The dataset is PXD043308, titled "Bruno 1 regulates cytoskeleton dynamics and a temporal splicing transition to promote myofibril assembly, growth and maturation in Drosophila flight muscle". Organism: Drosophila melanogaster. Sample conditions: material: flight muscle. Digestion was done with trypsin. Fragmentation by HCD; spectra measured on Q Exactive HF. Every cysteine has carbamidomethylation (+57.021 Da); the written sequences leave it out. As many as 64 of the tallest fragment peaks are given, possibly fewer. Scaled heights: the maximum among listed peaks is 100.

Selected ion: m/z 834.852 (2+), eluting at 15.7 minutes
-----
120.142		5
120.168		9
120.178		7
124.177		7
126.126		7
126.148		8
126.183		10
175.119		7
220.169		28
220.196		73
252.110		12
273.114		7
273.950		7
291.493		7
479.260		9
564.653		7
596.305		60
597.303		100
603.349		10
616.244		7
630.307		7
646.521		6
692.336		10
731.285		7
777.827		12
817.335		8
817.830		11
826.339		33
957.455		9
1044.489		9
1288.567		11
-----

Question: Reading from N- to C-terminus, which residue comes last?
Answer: Arginine, R.

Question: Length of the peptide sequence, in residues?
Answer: 15 residues.

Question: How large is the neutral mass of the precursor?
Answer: The calculation (m/z − 1.00728) × 2 returns 1667.689 Da.

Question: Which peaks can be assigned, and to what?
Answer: 175.119 is y1, 252.110 is b2, 692.336 is y7, 777.827 is y14²⁺, 826.339 is parent-NH3²⁺, 957.455 is y9, 1044.489 is y10, 1288.567 is y12

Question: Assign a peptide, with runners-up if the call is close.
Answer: NHEEDSHQGTQSGSR
Confidence in the match: confident
Other contenders: none found

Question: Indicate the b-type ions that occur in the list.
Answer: b2.